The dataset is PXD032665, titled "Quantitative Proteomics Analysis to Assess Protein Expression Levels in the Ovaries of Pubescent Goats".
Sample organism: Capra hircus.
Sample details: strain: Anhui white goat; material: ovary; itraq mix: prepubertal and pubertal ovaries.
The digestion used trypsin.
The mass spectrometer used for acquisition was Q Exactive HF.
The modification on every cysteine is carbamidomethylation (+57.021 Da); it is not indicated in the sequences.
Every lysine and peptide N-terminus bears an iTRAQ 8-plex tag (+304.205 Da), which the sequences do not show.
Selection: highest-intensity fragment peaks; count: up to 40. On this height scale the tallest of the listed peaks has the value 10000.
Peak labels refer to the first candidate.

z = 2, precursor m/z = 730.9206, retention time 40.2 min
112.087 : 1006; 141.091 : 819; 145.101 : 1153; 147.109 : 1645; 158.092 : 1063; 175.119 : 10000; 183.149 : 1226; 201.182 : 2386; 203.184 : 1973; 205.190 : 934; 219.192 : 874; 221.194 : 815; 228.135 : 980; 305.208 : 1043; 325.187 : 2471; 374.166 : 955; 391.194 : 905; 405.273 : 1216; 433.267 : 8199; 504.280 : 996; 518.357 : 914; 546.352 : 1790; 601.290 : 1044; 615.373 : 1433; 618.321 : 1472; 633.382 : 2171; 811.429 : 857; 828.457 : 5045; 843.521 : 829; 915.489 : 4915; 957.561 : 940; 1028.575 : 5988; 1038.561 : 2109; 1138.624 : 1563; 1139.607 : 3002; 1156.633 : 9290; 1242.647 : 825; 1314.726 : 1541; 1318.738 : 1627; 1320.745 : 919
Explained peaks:
175.119: y1+
433.267: b1+
1028.575: y9+
828.457: y7+
915.489: y8+
325.187: PIN internal
633.382: b3+
546.352: b2+
618.321: y5+
615.373: b3-H2O+
405.273: a1+
158.092: y1-NH3+
601.290: y5-NH3+
112.087: imm(R-NH3)
504.280: y4+
228.135: IN internal
374.166: y3-NH3+
957.561: b6+
518.357: a2+
391.194: y3+
811.429: y7-NH3+
843.521: b5+
Candidate: QLSPINLTDR
Assignment confidence: 99%
Chemical formula: C56[13C]7H109N18[15N]O20 | Monoisotopic mass: 1459.8301 Da | Precursor mass error: -2.4 ppm | Neutral mass: 1459.827 Da | Residues whose order the peaks leave open: P4-I5, T8-D9